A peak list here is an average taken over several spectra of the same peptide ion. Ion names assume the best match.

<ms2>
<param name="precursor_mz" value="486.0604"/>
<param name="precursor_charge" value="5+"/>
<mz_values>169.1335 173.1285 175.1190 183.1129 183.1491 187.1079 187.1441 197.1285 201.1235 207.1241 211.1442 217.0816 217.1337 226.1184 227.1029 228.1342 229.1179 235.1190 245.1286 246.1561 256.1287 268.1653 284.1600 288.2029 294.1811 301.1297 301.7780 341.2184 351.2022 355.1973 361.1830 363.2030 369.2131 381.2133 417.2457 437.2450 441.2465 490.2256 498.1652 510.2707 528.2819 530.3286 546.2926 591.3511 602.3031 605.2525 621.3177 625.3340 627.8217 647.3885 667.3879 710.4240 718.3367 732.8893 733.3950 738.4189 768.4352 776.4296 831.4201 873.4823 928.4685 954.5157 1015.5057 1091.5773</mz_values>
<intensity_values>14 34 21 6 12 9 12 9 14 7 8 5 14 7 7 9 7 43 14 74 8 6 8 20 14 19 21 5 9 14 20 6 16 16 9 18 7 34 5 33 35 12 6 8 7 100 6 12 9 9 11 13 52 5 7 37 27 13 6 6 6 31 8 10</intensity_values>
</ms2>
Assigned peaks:
175.1190: y1
288.2029: y2
417.2457: y3
530.3286: y4
667.3879: y5
768.4352: y6
954.5157: y7
1091.5773: y8
546.2926: y8++
627.8217: y9++
732.8893: y11++
226.1184: b3-H2O
733.3950: y11++ iso1
Matches:
* AATVPHTIGNPLYHWTHLELR: near certain
Modifications: none
Molecular formula: C112H168N32O29
Intensity explained: 17%
Order taken from the database: A1-N10, P11-L12

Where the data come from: The sample under study is from Escherichia coli. Fragmentation technique: HCD.